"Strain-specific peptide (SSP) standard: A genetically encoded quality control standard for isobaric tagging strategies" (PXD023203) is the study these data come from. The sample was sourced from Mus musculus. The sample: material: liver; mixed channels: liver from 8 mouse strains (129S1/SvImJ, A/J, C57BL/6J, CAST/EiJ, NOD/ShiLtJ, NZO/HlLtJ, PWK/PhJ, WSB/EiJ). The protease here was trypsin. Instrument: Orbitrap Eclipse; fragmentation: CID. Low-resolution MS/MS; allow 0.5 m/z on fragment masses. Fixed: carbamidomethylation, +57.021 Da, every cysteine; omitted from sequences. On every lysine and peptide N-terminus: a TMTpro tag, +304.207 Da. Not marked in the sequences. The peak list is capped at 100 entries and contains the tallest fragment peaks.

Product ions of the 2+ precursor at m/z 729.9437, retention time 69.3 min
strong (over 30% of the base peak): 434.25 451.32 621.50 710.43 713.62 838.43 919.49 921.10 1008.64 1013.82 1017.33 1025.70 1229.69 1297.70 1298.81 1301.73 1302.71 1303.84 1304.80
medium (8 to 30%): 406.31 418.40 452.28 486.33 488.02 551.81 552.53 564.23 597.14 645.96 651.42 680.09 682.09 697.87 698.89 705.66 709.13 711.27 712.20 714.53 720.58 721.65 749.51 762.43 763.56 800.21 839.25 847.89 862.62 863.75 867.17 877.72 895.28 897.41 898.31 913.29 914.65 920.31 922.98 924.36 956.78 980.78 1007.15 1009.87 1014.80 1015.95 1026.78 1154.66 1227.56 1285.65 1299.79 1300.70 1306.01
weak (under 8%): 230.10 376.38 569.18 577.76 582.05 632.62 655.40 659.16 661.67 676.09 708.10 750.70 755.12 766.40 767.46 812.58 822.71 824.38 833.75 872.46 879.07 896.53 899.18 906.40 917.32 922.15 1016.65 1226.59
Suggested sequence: EYIQGLK
Confidence: 99%
Modified residues: only the fixed ones
Matched intensity: 24%
Bond coverage: 5 of 6
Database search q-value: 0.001
Protein's organism: Mus musculus
Observed mass: 1457.873 Da
Identified fragments: a1+ at 406.31, b1+ at 434.25, y1+ at 451.32, y1+ M+1 at 452.28, y3+ at 621.50, b3+ at 710.43, b3+ M+1 at 711.27, y4+ at 749.51, y4+ M+1 at 750.70, b4+ at 838.43, b4+ M+1 at 839.25, y5+ at 862.62, y5+ M+1 at 863.75, b6+ at 1008.64, y6+ at 1025.70, y6+ M+1 at 1026.78